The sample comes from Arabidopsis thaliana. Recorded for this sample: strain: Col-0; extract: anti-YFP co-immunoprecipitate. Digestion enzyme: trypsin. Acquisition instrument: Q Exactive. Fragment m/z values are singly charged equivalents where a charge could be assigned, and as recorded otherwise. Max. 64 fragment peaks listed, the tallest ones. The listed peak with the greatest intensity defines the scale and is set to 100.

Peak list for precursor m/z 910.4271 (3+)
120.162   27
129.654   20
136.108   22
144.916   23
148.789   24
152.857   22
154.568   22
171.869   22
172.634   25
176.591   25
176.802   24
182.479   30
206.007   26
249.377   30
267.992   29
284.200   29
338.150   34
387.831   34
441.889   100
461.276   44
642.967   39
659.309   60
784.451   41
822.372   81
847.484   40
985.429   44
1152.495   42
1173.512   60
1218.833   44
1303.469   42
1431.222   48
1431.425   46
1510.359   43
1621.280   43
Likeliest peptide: FSLLPNQQAADEEISTYYGPGDASR [60%]; else something else [40%]
Precursor neutral mass: 2728.259 Da
Ions assigned:
120.162   27 "?"
129.654   20 "?"
136.108   22 "?"
144.916   23 "?"
148.789   24 "?"
152.857   22 "?"
154.568   22 "?"
171.869   22 "?"
172.634   25 "?"
176.591   25 "?"
176.802   24 "?"
182.479   30 "?"
206.007   26 "?"
249.377   30 "?"
267.992   29 "?"
284.200   29 "?"
338.150   34 "?"
387.831   34 "?"
441.889   100 "?"
461.276   44 "b4"
642.967   39 "?"
659.309   60 "y7"
784.451   41 "?"
822.372   81 "y8"
847.484   40 "?"
985.429   44 "y9"
1152.495   42 "?"
1173.512   60 "y11"
1218.833   44 "?"
1303.469   42 "?"
1431.222   48 "?"
1431.425   46 "?"
1510.359   43 "?"
1621.280   43 "?"